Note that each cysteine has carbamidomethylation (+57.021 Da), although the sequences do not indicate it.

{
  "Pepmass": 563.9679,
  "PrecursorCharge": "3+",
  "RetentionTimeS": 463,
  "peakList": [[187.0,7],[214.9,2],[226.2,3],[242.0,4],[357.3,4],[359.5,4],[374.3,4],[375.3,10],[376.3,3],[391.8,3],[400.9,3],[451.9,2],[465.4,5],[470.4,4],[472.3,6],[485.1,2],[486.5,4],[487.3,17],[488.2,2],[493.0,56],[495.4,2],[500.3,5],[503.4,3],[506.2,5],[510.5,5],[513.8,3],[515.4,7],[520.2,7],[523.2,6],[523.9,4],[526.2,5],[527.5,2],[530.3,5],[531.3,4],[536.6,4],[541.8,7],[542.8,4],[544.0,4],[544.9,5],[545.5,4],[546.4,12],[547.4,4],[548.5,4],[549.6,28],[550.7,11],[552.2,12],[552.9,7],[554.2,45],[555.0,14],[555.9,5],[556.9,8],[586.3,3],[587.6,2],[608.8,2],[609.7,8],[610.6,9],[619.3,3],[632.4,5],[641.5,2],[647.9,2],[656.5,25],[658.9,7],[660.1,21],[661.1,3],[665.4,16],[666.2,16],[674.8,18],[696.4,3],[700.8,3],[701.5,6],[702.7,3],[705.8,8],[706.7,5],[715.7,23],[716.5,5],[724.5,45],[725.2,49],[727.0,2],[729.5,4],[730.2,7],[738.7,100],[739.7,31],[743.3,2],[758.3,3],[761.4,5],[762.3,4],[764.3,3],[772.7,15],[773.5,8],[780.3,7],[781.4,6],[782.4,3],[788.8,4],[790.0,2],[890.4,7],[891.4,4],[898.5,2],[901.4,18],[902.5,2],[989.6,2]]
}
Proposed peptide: TIKETKVEEEELNK (99%)
Mods: none
Formula: C72H124N18O28
Theoretical neutral mass: 1688.8832 Da
Matched intensity: 31%
Backbone bonds with an ion: 11 of 13
Precursor neutral mass: 1688.882 Da
Order not fixed by the main ion series: T1-I2, T5-K6
Annotated peaks: y3 at 374.3, b4 at 472.3, y12^3+ at 493.0, y4 at 503.4, y10^2+ at 609.7, y5 at 632.4, y11-H2O^2+ at 665.4, y11^2+ at 674.8, b6 at 701.5, b6 isotope at 702.7, b12^2+ at 715.7, y12^2+ at 738.7, y6 at 761.4, b13^2+ at 772.7, y7 at 890.4, y7 isotope at 891.4, y8 at 989.6

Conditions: Cell pellets lysed in LDS buffer with bead-beating, short SDS-PAGE migration, in-gel trypsin digestion, nanoLC C18 gradient, LTQ-Orbitrap XL MS/MS. enzyme=trypsin. The fragment scans are low resolution (about ±0.5 m/z).